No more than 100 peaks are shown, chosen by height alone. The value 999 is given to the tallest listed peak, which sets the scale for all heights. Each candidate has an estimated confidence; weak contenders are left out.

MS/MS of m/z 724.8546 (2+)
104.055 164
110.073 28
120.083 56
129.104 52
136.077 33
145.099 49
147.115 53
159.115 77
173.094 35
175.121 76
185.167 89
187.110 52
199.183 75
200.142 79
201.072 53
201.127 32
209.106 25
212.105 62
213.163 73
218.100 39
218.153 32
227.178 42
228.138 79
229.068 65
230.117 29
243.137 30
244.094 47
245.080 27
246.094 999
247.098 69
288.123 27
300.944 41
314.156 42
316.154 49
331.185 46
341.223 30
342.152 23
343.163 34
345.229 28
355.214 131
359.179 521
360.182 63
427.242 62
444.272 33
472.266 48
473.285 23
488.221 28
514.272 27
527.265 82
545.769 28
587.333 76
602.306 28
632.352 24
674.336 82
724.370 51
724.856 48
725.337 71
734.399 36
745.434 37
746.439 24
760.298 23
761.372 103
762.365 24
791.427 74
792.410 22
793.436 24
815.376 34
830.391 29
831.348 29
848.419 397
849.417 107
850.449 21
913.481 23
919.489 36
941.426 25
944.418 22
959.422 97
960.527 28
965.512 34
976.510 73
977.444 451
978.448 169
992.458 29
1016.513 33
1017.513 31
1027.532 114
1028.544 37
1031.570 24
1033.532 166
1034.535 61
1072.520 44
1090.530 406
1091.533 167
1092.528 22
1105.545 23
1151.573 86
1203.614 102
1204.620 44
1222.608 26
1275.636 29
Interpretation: MNIIESSFGDHAK 99%
Precursor error: +12.5 ppm
Bonds covered: 9 of 12
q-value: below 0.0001
Species: Leuconostoc gelidum
Neutral mass: 1447.695 Da
Peak identities: 147.115 -> y1, 218.153 -> y2, 355.214 -> y3, 527.265 -> y5, 674.336 -> y6, 761.372 -> y7, 977.444 -> y9, 1090.530 -> y10, 545.769 -> y10++, 1203.614 -> y11, 602.306 -> y11++, 246.094 -> b2, 359.179 -> b3, 472.266 -> b4, 129.104 -> y1-H2O, 200.142 -> y2-H2O, 201.127 -> y2-NH3, 830.391 -> y8-H2O, 1072.520 -> y10-H2O, 229.068 -> b2-NH3, 342.152 -> b3-NH3, 218.100 -> a2, 331.185 -> a3, 444.272 -> a4, 724.856 -> precursor++, 199.183 -> int. II-CO, 209.106 -> int. HA, 227.178 -> int. II, 228.138 -> int. NI, 243.137 -> int. IE, 341.223 -> int. NII, 104.055 -> immonium M, 110.073 -> immonium H, 120.083 -> immonium F, 247.098 -> b2 13C, 360.182 -> b3 13C, 978.448 -> y9 13C, 1091.533 -> y10 13C, 1092.528 -> y10 13C2, 1204.620 -> y11 13C
Likely interfering peptide: IVVYHATENLGGAGGFNQAVR (3+, m/z 725.05): 175.121 -> y1, 213.163 -> b2, 345.229 -> y3, 587.333 -> y5, 734.399 -> y6, 791.427 -> y7, 919.489 -> y9, 976.510 -> y10, 1027.532 -> b9, 1033.532 -> y11

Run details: Experimental condition: material: bacterial cells; medium: meat simulation medium; time: exponential growth phase. The sample was digested using trypsin. MS/MS on Q Exactive HF-X, fragmentation by HCD.